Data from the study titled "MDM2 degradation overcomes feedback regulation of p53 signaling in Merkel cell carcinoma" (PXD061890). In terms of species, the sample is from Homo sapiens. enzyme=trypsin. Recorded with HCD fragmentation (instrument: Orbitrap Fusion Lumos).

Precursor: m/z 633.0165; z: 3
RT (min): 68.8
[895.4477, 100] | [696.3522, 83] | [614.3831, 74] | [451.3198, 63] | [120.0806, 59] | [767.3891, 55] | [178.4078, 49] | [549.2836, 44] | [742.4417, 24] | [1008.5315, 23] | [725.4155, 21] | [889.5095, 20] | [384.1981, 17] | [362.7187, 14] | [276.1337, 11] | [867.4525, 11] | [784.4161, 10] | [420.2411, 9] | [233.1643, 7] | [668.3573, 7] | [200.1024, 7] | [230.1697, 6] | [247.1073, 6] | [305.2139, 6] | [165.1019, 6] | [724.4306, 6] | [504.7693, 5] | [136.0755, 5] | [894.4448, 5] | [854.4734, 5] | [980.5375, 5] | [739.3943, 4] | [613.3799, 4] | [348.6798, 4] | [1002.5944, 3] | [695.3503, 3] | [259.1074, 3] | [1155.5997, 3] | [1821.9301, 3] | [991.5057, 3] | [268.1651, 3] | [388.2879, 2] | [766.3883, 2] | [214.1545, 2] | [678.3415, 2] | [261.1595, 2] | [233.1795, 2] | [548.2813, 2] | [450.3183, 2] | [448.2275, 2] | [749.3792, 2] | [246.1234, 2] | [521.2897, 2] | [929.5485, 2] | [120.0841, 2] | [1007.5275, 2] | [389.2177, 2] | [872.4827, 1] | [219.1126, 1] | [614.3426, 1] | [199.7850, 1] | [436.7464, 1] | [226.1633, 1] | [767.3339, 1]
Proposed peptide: [TMTpro]-DEFAQLFQYK[TMTpro] - near certain
Calculated monoisotopic mass: 1896.0278 Da | Precursor mass error: -0.1 ppm | Observed mass: 1896.028 Da | Order not fixed by the main ion series: none
Identified fragments:
- Imm-F, 120.0806
- Imm-Y, 136.0755
- int(AQ), 200.1024
- int(FA), 219.1126
- y1++, 226.1633
- int(LF-CO), 233.1643
- int(LF), 261.1595
- int(FQ), 276.1337
- intact tag, 305.2139
- int(QLF), 389.2177
- b1+, 420.2411
- y4-NH3++, 436.7464
- y1+, 451.3198
- a2+, 521.2897
- b2+, 549.2836
- y2+, 614.3831
- a3+, 668.3573
- b3-H2O+, 678.3415
- b3+, 696.3522
- y3-H2O+, 724.4306
- y3-NH3+, 725.4155
- a4+, 739.3943
- y3+, 742.4417
- b4-H2O+, 749.3792
- b4+, 767.3891
- a5+, 867.4525
- y4-NH3+, 872.4827
- y4+, 889.5095
- b5+, 895.4477
- a6+, 980.5375
- b6-NH3+, 991.5057
- y5+, 1002.5944
- b6+, 1008.5315
- b7+, 1155.5997